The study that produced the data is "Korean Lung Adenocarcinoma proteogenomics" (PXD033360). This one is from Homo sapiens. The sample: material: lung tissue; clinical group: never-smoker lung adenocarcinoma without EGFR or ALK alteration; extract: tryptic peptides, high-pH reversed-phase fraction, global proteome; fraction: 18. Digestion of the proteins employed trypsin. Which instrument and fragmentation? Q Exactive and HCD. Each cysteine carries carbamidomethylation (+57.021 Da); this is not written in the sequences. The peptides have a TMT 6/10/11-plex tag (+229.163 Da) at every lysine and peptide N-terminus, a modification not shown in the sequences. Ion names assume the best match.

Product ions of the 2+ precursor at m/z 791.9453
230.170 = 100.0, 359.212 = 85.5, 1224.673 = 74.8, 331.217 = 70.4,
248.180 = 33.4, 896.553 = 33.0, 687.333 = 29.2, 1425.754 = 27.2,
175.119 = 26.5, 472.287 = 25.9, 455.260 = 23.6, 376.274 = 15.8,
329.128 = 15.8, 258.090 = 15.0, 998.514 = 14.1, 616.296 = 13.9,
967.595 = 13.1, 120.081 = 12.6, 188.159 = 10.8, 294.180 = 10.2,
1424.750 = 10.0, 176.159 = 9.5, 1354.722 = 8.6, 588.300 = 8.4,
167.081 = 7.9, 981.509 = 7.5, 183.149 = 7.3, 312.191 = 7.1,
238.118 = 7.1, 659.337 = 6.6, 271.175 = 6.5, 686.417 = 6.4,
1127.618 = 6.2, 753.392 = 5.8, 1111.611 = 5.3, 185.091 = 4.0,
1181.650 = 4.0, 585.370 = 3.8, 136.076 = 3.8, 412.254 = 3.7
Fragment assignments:
175.119 → y1
472.287 → y4
585.370 → y5
686.417 → y6
896.553 → y8
967.595 → y9
1127.618 → y10
1224.673 → y11
359.212 → b1
616.296 → b3
687.333 → b4
998.514 → b7
271.175 → y2-NH3
455.260 → y4-NH3
331.217 → a1
588.300 → a3
659.337 → a4
167.081 → internal-PS-H2O
185.091 → internal-PS
258.090 → internal-PC
294.180 → internal-PLT-H2O
312.191 → internal-PLT
329.128 → internal-PCA
230.170 → tag ion
Leading candidate: EPCAPLTIPSIR
Confidence: confident
Molecular formula: C67[13C]4H120N17[15N]O20S | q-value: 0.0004 | From protein: Protein ITPRID2 (ITPRID2, P28290) | Location: 446-457 | Species: Homo sapiens